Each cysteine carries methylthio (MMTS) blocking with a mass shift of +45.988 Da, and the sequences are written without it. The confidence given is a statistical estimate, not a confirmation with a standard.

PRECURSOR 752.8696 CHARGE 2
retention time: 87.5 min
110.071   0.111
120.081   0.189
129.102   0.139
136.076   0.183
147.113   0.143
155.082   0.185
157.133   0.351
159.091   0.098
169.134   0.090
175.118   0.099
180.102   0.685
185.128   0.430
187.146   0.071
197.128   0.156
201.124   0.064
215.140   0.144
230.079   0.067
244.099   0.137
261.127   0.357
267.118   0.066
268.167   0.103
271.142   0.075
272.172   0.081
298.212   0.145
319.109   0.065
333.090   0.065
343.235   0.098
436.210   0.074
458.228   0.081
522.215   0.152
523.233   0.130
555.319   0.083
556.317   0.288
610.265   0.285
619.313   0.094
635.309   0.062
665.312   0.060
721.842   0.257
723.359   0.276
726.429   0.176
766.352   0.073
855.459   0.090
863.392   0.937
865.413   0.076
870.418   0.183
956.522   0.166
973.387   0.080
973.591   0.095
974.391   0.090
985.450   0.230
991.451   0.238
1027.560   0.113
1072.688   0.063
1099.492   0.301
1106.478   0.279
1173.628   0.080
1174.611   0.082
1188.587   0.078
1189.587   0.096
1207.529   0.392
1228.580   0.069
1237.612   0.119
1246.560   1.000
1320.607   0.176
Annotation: 157.133 -> a2+, 175.118 -> y1+, 185.128 -> b2+, 272.172 -> y2+, 298.212 -> b3+, 522.215 -> y4+, 635.309 -> y5+, 766.352 -> y6+, 863.392 -> y7+, 991.451 -> y8+, 1106.478 -> y9+, 1207.529 -> y10+, 1320.607 -> y11+
Best candidate: AILTDQPMICTPR
Estimated probability: 99%
Mods: only the fixed ones
Elemental formula: C63H109N17O19S3
Theoretical neutral mass: 1503.7248 Da
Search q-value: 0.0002
Source protein: Retinol dehydrogenase 10 (Rdh10, Q80ZF7)
Organism: Rattus norvegicus
Precursor neutral mass: 1503.725 Da
Stretches of unproven order: A1-I2, C10-T11

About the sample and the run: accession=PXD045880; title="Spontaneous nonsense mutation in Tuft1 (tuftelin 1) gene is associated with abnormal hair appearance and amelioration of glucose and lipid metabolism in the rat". Sample origin: Rattus norvegicus. Experimental condition: strain: BXH6 recombinant inbred; material: liver; genotype: wild type. The proteins underwent trypsin digestion. MS2 spectra: HCD, acquired on Orbitrap Exploris 480.